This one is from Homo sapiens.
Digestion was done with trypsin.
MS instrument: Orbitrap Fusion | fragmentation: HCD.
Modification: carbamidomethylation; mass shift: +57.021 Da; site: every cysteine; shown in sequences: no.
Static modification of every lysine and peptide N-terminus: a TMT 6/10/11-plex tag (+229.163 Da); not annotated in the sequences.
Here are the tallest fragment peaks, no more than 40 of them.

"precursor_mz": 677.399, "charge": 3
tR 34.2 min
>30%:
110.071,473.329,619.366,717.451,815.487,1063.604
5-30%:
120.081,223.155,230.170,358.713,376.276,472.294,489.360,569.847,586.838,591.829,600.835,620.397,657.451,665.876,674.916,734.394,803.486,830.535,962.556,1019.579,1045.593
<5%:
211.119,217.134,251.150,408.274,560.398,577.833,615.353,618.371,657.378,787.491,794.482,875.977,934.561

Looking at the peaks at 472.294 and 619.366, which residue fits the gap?
Gap: 147.072 | Match: phenylalanine (F) | Residue mass: 147.068

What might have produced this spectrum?
ELFPVFTHLPFPK - 99%

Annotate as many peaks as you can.
y1: 376.276
y2: 473.329
y3: 620.397
y4: 717.451
y5: 830.535
b2: 472.294
b3: 619.366
b5: 815.487
b6: 962.556
b7: 1063.604
b8++: 600.835
b9++: 657.378
b7-H2O: 1045.593
b8-H2O++: 591.829
a5: 787.491
a6: 934.561
internal HL-CO: 223.155
internal HL: 251.150
immonium H: 110.071
immonium F: 120.081
whole tag: 230.170

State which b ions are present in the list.
b2, b3, b5, b6, b7, b8 and b9.